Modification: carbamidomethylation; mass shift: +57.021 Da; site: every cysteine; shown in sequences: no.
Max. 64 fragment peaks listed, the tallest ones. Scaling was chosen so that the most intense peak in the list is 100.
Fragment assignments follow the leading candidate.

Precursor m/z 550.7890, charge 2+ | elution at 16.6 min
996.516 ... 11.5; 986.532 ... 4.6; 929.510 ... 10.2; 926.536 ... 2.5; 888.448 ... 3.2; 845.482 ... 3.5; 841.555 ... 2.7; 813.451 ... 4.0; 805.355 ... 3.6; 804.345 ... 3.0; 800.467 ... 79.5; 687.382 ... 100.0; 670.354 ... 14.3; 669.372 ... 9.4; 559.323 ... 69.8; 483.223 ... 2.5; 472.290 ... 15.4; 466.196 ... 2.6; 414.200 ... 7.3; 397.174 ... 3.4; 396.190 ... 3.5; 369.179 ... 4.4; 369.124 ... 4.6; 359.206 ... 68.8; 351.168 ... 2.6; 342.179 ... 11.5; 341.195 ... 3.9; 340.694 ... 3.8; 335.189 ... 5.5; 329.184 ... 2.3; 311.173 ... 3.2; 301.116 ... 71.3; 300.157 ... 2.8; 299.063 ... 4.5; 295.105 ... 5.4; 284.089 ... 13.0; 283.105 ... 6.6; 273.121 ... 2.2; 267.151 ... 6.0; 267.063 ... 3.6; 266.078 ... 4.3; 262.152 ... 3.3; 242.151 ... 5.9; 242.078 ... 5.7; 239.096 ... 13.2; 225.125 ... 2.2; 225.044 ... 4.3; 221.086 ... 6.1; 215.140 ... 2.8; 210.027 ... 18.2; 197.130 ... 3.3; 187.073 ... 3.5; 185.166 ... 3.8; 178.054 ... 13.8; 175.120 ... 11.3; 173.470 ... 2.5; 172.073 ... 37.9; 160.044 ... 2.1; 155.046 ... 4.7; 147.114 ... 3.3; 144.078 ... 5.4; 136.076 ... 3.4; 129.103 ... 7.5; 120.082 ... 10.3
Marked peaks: 175.120 y1, 262.152 y2, 359.206 y3, 472.290 y4, 559.323 y5, 687.382 y6, 800.467 y7, 929.510 y8, 986.532 y9, 172.073 b2, 301.116 b3, 414.200 b4, 341.195 y3-H2O, 342.179 y3-NH3, 669.372 y6-H2O, 670.354 y6-NH3, 335.189 y6-H2O++, 155.046 b2-NH3, 283.105 b3-H2O, 284.089 b3-NH3, 396.190 b4-H2O, 397.174 b4-NH3, 144.078 a2, 273.121 a3, 187.073 int. GE, 242.151 int. IQ, 300.157 int. GEI, 311.173 int. IQS-H2O, 329.184 int. IQS
Best match: NGEIQSIPSR (prob. 99%)
Modified residues: none | Theoretical neutral mass: 1099.5622 Da | Precursor mass error: +1.1 ppm | Share of listed intensity explained: 76% | Cleavages seen: 9 of 9 | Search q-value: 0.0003 | Neutral mass: 1099.563 Da | Residues the ladder does not order: none

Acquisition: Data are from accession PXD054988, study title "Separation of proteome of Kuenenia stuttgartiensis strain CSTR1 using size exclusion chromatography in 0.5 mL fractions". This one is from Candidatus Kuenenia stuttgartensis. The sample: run type: fraction series; strain: CSTR1; material: cell extract; extract: size exclusion fraction F3 (0.5 mL); fraction: F3. For digestion, trypsin was used. Fragment spectra were generated by HCD and measured on Orbitrap Fusion.